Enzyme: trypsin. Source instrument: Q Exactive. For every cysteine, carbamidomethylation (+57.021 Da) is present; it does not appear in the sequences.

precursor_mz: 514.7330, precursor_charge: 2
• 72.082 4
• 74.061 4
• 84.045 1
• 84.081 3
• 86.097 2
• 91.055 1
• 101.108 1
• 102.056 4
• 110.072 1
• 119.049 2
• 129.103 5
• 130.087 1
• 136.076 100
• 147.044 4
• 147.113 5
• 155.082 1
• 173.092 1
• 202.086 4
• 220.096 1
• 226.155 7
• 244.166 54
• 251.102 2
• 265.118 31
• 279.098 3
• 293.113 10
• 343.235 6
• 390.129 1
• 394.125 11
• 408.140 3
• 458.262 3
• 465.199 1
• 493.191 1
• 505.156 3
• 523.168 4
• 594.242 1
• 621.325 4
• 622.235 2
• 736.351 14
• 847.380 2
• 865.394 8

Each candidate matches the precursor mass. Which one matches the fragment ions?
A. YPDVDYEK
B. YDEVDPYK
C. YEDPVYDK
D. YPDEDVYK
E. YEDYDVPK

Final answer: E, YEDYDVPK. A count of matched b and y ions gives 2 for A, 6 for B, 6 for C, 2 for D and 9 for E.

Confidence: almost certain, 99%
Peak annotations: 136.076 imm. Y, 244.166 y2, 265.118 a2, 736.351 y6, 394.125 int DYD, 293.113 b2, 865.394 y7, 226.155 y2-H2O, 343.235 y3, 147.113 y1, 129.103 y1-H2O, 621.325 y5, 72.082 imm. V, 523.168 int EDYD, 102.056 imm. E, 279.098 int DY, 84.081 imm. K-NH3, 408.140 b3, 458.262 y4, 251.102 int DY-CO, 847.380 y7-H2O, 130.087 y1-NH3, 84.045 imm. E-H2O, 101.108 imm. K, 390.129 b3-H2O, 493.191 int DYDV